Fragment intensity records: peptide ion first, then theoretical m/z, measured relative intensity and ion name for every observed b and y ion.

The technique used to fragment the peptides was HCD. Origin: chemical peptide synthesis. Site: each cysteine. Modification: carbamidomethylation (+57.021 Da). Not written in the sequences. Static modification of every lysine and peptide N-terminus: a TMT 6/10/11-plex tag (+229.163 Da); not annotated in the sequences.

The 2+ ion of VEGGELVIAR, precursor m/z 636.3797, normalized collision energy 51
175.1190 72 y_1
246.1561 14 y_2
329.2386 28 b_1
359.2401 6 y_3
458.2812 19 b_2
515.3027 14 b_3
571.3926 6 y_5
572.3242 34 b_4
701.3668 100 b_5
757.4567 2 y_7
814.4508 21 b_6
913.5192 2 b_7
943.5208 1 y_9

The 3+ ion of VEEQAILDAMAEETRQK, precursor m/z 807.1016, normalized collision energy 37
329.2386 40 b_1
330.7213 2 y_3++
376.2757 36 y_1
381.2452 20 y_4++
445.7665 10 y_5++
458.2812 42 b_2
504.3343 25 y_2
510.2878 2 y_6++
545.8063 3 y_7++
587.3238 46 b_3
611.3266 5 y_8++
646.8452 39 y_9++
660.4354 3 y_3
704.3586 4 y_10++
715.3824 73 b_4
760.9006 6 y_11++
786.4195 100 b_5
817.4427 3 y_12++
852.9612 4 y_13++
890.5257 9 y_5
899.5035 39 b_6
916.9905 3 y_14++
958.4853 2 b_15++
981.5118 2 y_15++
1012.5876 9 b_7
1019.5683 7 y_6
1046.0331 2 y_16++
1090.6053 15 y_7
1127.6146 27 b_8
1198.6517 9 b_9
1221.6459 12 y_8
1292.6830 26 y_9
1329.6921 4 b_10
1407.7100 19 y_10
1520.7941 20 y_11
1633.8781 8 y_12
1658.8145 2 b_13
1704.9152 5 y_13

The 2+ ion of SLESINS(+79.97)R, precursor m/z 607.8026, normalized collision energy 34
175.1190 4 y_1
317.2022 2 b_1
430.2863 1 b_2
559.3289 100 b_3
646.3609 4 b_4
759.4450 2 b_5
873.4879 1 b_6

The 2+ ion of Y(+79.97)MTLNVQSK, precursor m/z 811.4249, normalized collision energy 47
376.2757 36 y_1
463.3078 42 y_2
473.1999 100 b_1
591.3663 21 y_3
604.2404 37 b_2
690.4348 9 y_4
705.2880 23 b_3
804.4777 7 y_5
818.3721 10 b_4
917.5618 2 y_6
932.4150 25 b_5
1018.6094 1 y_7
1031.4834 3 b_6
1149.6499 1 y_8

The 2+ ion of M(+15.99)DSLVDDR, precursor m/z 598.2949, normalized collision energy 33
175.1190 35 y_1
290.1459 100 y_2
377.2056 2 b_1
405.1729 2 y_3
492.2325 4 b_2
579.2646 1 b_3
692.3486 3 b_4
704.3574 7 y_6
791.4171 2 b_5
819.3843 2 y_7
906.4440 13 b_6
1021.4709 3 b_7

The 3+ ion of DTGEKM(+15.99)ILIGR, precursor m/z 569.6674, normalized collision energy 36
175.1190 100 y_1
232.1404 29 y_2
345.1971 57 b_1
446.2448 14 b_2
458.3085 29 y_4
495.2870 86 b_5++
503.2663 14 b_3
568.8047 43 b_6++
571.3926 29 y_5
625.3467 29 b_7++
632.3089 43 b_4
681.9025 29 y_10++
766.9415 29 b_10++

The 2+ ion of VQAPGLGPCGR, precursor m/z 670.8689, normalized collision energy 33
175.1190 20 y_1
232.1404 10 y_2
329.2386 97 b_1
407.2054 3 y_8++
457.2972 94 b_2
489.2238 10 y_4
528.3343 88 b_3
546.2453 17 y_5
659.3293 6 y_6
682.4086 24 b_5
716.3508 9 y_7
795.4926 43 b_6
813.4036 100 y_8
852.5141 40 b_7
884.4407 45 y_9
1012.4993 59 y_10
1166.6189 9 b_10

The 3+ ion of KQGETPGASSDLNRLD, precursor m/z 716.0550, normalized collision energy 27
247.1288 2 y_2
294.2177 7 b_1++
358.2470 9 b_2++
386.7577 6 b_3++
403.2299 2 y_3
451.2790 64 b_4++
501.8029 100 b_5++
517.2729 2 y_4
550.3292 2 b_6++
572.7833 34 y_11++
578.8400 10 b_7++
587.4281 3 b_1
614.3585 23 b_8++
623.3071 6 y_12++
630.3569 41 y_5
657.8745 10 b_9++
701.3906 24 b_10++
758.9040 41 b_11++
815.4460 3 b_12++
832.4159 2 y_7
872.4675 2 b_13++
901.5507 3 b_4
919.4479 4 y_8
990.4850 2 y_9
1002.5984 6 b_5
1047.5065 3 y_10
1144.5593 11 y_11
1245.6069 2 y_12

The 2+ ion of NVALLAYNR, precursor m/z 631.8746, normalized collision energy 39
175.1190 59 y_1
289.1619 10 y_2
344.2131 72 b_1
443.2816 40 b_2
452.2252 9 y_3
514.3187 69 b_3
523.2623 15 y_4
627.4027 100 b_4
636.3464 15 y_5
740.4868 53 b_5
749.4304 12 y_6
811.5239 45 b_6
820.4676 33 y_7
919.5359 18 y_8
974.5872 6 b_7

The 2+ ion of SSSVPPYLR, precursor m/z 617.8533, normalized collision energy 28
175.1190 51 y_1
288.2030 5 y_2
317.2022 15 b_1
404.2343 7 b_2
491.2663 24 b_3
548.3191 3 y_4
590.3347 100 b_4
645.3719 40 y_5
687.3875 3 b_5
744.4403 7 y_6
831.4723 6 y_7
918.5043 14 y_8
947.5035 15 b_7
1060.5876 12 b_8

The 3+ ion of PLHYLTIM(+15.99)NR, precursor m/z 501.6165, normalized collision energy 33
175.1190 7 y_1
289.1866 100 b_3++
327.2230 1 b_1
370.7183 51 b_4++
427.2603 11 b_5++
436.1973 7 y_3
440.3070 78 b_2
477.7841 7 b_6++
532.2713 2 y_8++
549.2814 10 y_4
577.3660 69 b_3
650.3290 35 y_5
740.4293 6 b_4
763.4131 20 y_6
926.4764 6 y_7

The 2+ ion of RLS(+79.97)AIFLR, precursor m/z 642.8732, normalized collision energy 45
175.1190 100 y_1
288.2030 8 y_2
386.2713 25 b_1
435.2714 10 y_3
499.3554 4 b_2
548.3555 5 y_4
619.3926 11 y_5

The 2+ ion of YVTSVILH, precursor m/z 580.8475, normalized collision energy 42
156.0768 100 y_1
269.1608 15 y_2
382.2449 1 y_3
393.2336 22 b_1
492.3019 19 b_2
593.3496 18 b_3
680.3817 59 b_4
779.4501 31 b_5
892.5341 8 b_6
1005.6182 1 b_7

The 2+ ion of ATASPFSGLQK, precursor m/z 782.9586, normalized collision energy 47
301.2073 100 b_1
376.2757 52 y_1
402.2550 87 b_2
473.2921 61 b_3
504.3343 25 y_2
560.3242 53 b_4
617.4184 7 y_3
674.4398 12 y_4
761.4719 12 y_5
804.4453 6 b_6
891.4774 6 b_7
908.5403 4 y_6
948.4988 8 b_8
1005.5930 9 y_7